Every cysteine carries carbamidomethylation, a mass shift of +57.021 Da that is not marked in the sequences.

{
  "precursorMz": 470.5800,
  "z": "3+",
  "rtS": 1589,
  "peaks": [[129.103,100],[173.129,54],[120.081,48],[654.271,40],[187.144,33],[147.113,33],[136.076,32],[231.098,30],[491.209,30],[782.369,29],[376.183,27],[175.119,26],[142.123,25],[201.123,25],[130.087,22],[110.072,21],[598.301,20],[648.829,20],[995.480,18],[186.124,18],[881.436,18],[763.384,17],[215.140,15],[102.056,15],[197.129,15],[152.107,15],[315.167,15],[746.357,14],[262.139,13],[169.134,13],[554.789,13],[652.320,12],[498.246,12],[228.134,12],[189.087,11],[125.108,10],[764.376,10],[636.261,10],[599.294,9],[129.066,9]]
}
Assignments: 147.113 -> y1 +K, 262.139 -> y2 +D, 376.183 -> y3 +N, 491.209 -> y4 +N(+0.98), 654.271 -> y5 +Y, 782.369 -> y6 +K, 881.436 -> y7 +V, 995.480 -> y8 +N, 498.246 -> y8(2+), 554.789 -> y9(2+) +L, 598.301 -> y10(2+) +S, 648.829 -> y11(2+) +T, 215.140 -> b2 +LT, 129.103 -> y1-H2O, 130.087 -> y1-NH3, 636.261 -> y5-H2O, 197.129 -> b2-H2O, 187.144 -> a2, 173.129 -> internal SL-CO, 189.087 -> internal TS, 201.123 -> internal SL, 228.134 -> internal LN, 315.167 -> internal SLN, 136.076 -> imm. Y
Peptide call: LTSLNVKYN(+0.98)NDK [high, 85%]; LTSLNVKYNN(+0.98)DK [very low, 15%]
Same sequence; the site is what is uncertain.
Calculated mass: 1408.7198 Da | Bond coverage: 11 of 11 | Observed mass: 1408.718 Da | Stretches of unproven order: none

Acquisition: Sample origin: Homo sapiens. Sample details: material: peripheral blood mononuclear cells; treatment: inflammatory stimulation plus dexamethasone; extract: nuclear proteins; method: Q Exactive LC-MS/MS. Proteins were digested with trypsin. MS2 fragmentation method: HCD.